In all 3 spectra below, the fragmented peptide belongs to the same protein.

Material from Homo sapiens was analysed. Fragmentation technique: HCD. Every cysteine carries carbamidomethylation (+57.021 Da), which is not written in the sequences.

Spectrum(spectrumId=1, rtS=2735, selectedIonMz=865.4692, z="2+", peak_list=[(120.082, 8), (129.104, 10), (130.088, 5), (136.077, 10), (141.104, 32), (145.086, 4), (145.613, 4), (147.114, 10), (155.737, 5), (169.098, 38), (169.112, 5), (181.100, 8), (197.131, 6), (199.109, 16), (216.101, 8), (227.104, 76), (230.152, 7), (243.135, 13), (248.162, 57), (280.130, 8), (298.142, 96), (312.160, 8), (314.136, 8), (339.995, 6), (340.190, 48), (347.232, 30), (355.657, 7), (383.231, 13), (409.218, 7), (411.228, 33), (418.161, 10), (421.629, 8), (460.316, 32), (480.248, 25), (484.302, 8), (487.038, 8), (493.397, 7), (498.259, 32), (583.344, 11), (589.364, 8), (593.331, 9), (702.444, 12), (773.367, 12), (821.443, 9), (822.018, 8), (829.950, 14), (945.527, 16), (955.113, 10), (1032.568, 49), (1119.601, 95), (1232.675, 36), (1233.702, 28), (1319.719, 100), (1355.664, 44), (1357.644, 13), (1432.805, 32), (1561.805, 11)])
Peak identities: 147.114 y1 +K; 248.162 y2 +T; 347.232 y3 +V; 460.316 y4 +L; 589.364 y5 +E; 702.444 y6 +L; 945.527 y8 +QD; 1032.568 y9 +S; 1119.601 y10 +S; 1232.675 y11 +L; 1319.719 y12 +S; 1432.805 y13 +L; 829.950 y15++ +PE; 169.098 b2 +AP; 298.142 b3 +E; 411.228 b4 +L; 498.259 b5 +S; 129.104 y1-H2O; 130.088 y1-NH3; 230.152 y2-H2O; 821.443 y15-NH3++; 280.130 b3-H2O; 480.248 b5-H2O; 593.331 b6-H2O; 141.104 a2; 383.231 a4; 199.109 internal-PE-CO; 216.101 internal-SQ; 227.104 internal-PE; 243.135 internal-EL; 340.190 internal-PEL; 418.161 internal-SSQD
First choice: APELSLSSQDLELVTK
Estimated probability: 99%
Alternatives: none found

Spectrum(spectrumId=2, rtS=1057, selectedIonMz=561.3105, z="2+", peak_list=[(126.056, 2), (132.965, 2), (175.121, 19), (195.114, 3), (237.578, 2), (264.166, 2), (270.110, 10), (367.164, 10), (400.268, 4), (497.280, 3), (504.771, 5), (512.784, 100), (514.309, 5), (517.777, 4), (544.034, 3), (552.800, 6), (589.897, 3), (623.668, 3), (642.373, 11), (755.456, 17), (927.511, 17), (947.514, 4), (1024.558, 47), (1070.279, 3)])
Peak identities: 175.121 y1 +R; 400.268 y3 +PK; 514.309 y4 +N; 642.373 y5 +Q; 755.456 y6 +L; 927.511 y8 +GD; 1024.558 y9 +P; 512.784 y9++; 195.114 b2 +PP; 367.164 b4 +GD; 497.280 y4-NH3; 552.800 p-NH3++; 270.110 internal-PGD
First choice: PPGDLQNPKR
Estimated probability: 99%
Alternatives: none found

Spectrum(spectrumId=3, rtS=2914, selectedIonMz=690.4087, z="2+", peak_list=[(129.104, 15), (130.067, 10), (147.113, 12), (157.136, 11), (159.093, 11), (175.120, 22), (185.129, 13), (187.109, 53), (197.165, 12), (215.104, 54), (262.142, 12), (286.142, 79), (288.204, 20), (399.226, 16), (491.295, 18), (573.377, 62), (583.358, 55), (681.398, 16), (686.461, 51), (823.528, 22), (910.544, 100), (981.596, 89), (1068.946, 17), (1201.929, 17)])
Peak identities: 175.120 y1 +R; 288.204 y2 +L; 573.377 y5 +LTA; 686.461 y6 +I; 823.528 y7 +H; 910.544 y8 +S; 981.596 y9 +A; 491.295 y9++; 583.358 y11++ +AL; 215.104 b2 +DV; 286.142 b3 +A; 399.226 b4 +L; 187.109 a2; 681.398 p-H2O++; 157.136 internal-AL-CO; 185.129 internal-AL
First choice: DVALASHILTALR
Estimated probability: 99%
Alternatives: none found

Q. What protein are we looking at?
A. DNA fragmentation factor subunit alpha (DFFA, O00273).

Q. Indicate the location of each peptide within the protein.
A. DVALASHILTALR (234-246), APELSLSSQDLELVTK (250-265), PPGDLQNPKR (316-325).

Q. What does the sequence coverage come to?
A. 12% coverage, from 39 of 331 residues.